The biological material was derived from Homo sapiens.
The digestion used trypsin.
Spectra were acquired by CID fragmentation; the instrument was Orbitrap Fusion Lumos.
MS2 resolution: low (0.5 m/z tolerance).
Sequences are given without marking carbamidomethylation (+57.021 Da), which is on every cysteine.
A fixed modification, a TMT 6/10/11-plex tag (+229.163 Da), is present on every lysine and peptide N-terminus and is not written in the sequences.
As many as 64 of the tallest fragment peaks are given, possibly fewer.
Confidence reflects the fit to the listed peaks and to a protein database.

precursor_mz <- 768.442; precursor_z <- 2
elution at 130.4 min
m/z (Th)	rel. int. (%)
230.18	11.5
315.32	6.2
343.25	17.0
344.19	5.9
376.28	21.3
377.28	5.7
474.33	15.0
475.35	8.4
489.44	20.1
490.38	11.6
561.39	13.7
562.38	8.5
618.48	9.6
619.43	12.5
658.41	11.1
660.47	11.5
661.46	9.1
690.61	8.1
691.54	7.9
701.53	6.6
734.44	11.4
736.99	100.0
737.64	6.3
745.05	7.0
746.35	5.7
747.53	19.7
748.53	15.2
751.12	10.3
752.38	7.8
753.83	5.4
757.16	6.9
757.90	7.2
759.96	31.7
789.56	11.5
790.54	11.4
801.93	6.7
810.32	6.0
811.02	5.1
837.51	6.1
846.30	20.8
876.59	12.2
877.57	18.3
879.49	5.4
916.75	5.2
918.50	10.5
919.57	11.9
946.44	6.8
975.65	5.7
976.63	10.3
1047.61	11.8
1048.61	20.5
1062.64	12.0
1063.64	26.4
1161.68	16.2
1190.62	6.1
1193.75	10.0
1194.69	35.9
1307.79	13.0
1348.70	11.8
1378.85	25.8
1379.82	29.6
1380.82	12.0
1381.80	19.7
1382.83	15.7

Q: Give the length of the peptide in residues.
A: Residues: 9.

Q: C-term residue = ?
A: K = lysine.

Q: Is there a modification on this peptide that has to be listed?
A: No, none.

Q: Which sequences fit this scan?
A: LMSVEEELK [very high]

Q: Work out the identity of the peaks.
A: 376.28 [y1] | 489.44 [y2] | 747.53 [y4] | 343.25 [b1] | 474.33 [b2] | 561.39 [b3] | 876.59 [y5] | 1062.64 [y7] | 1047.61 [b7] | 660.47 [b4] | 789.56 [b5] | 918.50 [b6] | 1193.75 [y8] | 618.48 [y3] | 315.32 [a1] | 377.28 [y1 isotope] | 975.65 [y6]